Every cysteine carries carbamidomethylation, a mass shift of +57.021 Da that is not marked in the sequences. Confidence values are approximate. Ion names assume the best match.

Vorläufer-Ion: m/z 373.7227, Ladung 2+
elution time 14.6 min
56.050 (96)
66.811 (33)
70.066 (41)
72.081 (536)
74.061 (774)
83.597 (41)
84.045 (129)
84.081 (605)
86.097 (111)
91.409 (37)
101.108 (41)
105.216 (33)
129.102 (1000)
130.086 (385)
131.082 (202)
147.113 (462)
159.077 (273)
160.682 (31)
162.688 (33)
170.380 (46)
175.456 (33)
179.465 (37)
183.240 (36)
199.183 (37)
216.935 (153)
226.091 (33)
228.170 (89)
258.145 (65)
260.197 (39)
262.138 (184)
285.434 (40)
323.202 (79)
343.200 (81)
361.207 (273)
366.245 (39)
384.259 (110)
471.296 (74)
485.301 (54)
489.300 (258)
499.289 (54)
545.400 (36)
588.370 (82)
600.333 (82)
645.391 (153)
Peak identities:
y1	147.11
y2	262.14
y3	361.21
y4	489.30
y5	588.37
y6	645.39
y6²⁺	323.20
b2	159.08
b3	258.15
b5	485.30
b6	600.33
y1-H2O	129.10
y1-NH3	130.09
y3-H2O	343.20
y4-H2O	471.30
a1	74.06
a2	131.08
int(VK)	228.17
int(GVKV)	384.26
immonium V	72.08
immonium K-NH3	84.08
immonium K	101.11
Likeliest peptide: TGVKVDK (99%)
Mods: none | Molecular formula: C32H59N9O11 | Calculated monoisotopic mass: 745.4334 Da | Share of listed intensity explained: 83% | Precursor neutral mass: 745.431 Da

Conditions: Taxon: Homo sapiens. Digestion: trypsin. The instrument was Q Exactive HF, and the fragmentation method was HCD.